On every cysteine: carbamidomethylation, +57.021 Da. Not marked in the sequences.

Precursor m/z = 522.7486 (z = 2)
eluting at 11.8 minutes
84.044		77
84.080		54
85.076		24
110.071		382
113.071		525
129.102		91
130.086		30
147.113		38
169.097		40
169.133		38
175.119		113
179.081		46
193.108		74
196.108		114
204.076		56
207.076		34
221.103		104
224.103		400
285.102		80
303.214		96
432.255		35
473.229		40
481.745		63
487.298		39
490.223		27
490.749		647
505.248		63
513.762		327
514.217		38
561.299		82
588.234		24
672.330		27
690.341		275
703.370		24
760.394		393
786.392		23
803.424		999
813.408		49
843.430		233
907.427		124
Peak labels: prec-CH4SO 2+ at 490.749; y(7) at 760.394; H immonium at 110.071; y(8)-CH4SO at 843.430; y(8) at 907.427; y(1) at 175.119; b(2)-CH4SO at 221.103; b(2) at 285.102; E-H2O immonium at 84.044; y(4) at 487.298; y(6) at 703.370
Possible identities:
- HM(+15.99)GSELAQR | very strong
Modifications: oxidation on M2
Formula: C41H69N15O15S
Explained intensity: 37%
Backbone bonds with an ion: 5 of 8
Protein: mitochondrial processing peptidase (KIW84_034697, A0A9D4Y4M4)
Observed mass: 1043.483 Da
Residues whose order the peaks leave open: S4-E5, L6-Q8

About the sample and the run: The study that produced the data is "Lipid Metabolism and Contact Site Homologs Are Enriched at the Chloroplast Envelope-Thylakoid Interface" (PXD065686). Source organism: Lathyrus oleraceus. Conditions of this sample: material: chloroplast membrane fraction; extract: sucrose gradient membrane fraction, in-gel tryptic digest. Cleaved with trypsin. These spectra were measured on Orbitrap Eclipse.